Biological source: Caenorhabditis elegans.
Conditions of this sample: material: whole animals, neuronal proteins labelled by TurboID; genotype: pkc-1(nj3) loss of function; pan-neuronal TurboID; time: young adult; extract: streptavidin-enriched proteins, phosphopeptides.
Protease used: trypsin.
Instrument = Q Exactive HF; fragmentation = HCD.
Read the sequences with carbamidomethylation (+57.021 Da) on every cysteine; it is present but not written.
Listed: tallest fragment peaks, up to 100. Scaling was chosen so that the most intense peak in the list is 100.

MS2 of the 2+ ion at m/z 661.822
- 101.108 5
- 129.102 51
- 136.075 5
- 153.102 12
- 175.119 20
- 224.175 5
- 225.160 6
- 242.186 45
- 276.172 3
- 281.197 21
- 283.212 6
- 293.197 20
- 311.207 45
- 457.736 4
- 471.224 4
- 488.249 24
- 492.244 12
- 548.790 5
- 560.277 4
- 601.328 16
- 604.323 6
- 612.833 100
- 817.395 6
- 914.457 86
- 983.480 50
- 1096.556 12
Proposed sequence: KLS[+79.9663]PSELPSER
Confidence in the match: firm
Chemical formula: C53H92N15O22P | Share of listed intensity explained: 78% | Protein: C2 domain-containing protein (snt-4, P91493) | Residues: 102-112 | Measured neutral mass: 1321.629 Da | Order taken from the database: K1-L2, S5-E6, P8-E10
Annotation:
mz,ion
101.108,a(1)
175.119,y(1)
224.175,b(2)-H2O
225.160,b(2)-NH3
242.186,b(2)
311.207,b(3)-H3PO4
457.736,y(8)^2
471.224,y(4)-NH3
488.249,y(4)
492.244,y(9)-H3PO4^2
548.790,y(10)-H3PO4^2
601.328,y(5)
612.833,parent-H3PO4^2
817.395,y(7)
914.457,y(8)
983.480,y(9)-H3PO4
1096.556,y(10)-H3PO4